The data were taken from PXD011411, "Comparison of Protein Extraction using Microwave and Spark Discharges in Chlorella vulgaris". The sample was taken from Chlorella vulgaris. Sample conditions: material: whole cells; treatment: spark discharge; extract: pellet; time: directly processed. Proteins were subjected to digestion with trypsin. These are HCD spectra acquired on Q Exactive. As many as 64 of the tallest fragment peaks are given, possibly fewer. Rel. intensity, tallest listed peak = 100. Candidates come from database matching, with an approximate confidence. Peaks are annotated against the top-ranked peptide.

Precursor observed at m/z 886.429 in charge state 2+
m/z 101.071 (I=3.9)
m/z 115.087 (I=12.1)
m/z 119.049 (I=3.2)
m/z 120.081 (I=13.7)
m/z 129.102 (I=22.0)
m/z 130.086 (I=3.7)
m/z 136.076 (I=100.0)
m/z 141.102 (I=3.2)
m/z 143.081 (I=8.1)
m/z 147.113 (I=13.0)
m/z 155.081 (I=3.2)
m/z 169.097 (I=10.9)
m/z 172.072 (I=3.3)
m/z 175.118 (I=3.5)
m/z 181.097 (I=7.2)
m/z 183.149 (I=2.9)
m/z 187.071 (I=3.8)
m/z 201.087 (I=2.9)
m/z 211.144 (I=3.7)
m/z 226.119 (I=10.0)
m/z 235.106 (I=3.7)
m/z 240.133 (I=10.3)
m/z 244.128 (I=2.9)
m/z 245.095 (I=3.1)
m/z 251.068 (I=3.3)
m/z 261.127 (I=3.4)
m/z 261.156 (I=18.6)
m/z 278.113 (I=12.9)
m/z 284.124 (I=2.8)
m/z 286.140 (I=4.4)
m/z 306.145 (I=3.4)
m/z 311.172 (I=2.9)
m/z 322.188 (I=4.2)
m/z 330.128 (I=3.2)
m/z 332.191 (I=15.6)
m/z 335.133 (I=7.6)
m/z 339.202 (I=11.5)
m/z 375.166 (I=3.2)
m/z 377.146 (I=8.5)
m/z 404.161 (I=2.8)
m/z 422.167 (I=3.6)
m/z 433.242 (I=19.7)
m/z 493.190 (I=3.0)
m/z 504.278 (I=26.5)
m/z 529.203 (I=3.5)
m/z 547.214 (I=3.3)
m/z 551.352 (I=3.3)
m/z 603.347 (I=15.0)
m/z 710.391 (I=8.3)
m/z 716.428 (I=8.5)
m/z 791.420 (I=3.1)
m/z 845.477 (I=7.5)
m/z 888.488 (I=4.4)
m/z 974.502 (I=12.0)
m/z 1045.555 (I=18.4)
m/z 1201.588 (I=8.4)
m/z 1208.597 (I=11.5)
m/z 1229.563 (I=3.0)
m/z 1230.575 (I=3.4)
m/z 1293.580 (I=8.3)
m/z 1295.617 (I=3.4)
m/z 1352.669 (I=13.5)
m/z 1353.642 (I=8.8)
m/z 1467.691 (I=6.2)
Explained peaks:
immonium Y	136.08
y5	504.28
y1-H2O	129.10
y4	433.24
y2	261.16
y10	1045.56
y3	332.19
y6	603.35
y13	1352.67
y1	147.11
internal-YN	278.11
a2	115.09
y9	974.50
y7	716.43
b2	143.08
internal-YNG	335.13
y8	845.48
internal-AY	235.11
y1-NH3	130.09
internal-YNGS	422.17
b3	306.15
internal-NG	172.07
b6-NH3	547.21
internal-AEE	330.13
internal-YAEE	493.19
internal-AE	201.09
y2-NH3	244.13
Sequences that fit:
- AAYNGSYAEELVATANK [99%]
Formula: C77H118N20O28
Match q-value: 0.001
Observed mass: 1770.843 Da
Cleavage: one end was not made by the enzyme
Order not fixed by the main ion series: G5-Y7